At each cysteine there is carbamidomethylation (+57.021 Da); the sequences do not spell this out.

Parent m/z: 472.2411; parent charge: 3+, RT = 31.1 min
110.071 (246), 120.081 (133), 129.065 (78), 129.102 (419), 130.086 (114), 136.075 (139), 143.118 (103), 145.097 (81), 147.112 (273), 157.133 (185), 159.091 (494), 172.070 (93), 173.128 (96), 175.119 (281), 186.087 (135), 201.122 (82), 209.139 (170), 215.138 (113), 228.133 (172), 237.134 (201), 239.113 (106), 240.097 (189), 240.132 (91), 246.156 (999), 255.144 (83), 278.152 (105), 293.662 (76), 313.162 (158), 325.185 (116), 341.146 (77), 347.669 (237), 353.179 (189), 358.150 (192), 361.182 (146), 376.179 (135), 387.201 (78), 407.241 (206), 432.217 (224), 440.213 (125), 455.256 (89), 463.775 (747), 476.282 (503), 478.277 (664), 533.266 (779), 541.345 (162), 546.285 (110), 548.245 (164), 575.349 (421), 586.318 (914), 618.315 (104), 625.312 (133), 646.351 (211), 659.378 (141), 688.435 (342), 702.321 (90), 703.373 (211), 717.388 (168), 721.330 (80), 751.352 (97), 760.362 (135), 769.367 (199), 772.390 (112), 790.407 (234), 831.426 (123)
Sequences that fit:
1. HVGIAM[Oxidation]SGLTADAR (99%)
Modified residues: oxidation on M6
Molecular formula: C58H99N19O20S
Intensity explained: 41%
Bonds covered: 11 of 13
Species: Nasonia vitripennis
Order not fixed by the main ion series: H1-V2, G3-I4
Annotated peaks: 246.156 (y2) | 533.266 (y5) | 478.277 (b5) | 175.119 (y1) | 110.071 (imm H) | 347.669 (b7-H2O²⁺) | 790.407 (y8) | 432.217 (y4) | 646.351 (y6) | 703.373 (y7) | 407.241 (b4) | 237.134 (b2) | 769.367 (b8) | 209.139 (a2) | 313.162 (b6²⁺) | 361.182 (y3) | 376.179 (b8-H2O²⁺) | 625.312 (b6) | 215.138 (int(LT)) | 772.390 (y8-H2O) | 751.352 (b8-H2O)

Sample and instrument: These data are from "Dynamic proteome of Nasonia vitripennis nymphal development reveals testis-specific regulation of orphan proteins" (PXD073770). Sample origin: Nasonia vitripennis. The peptides result from digestion with trypsin. The experiment used Q Exactive HF as its mass spectrometer.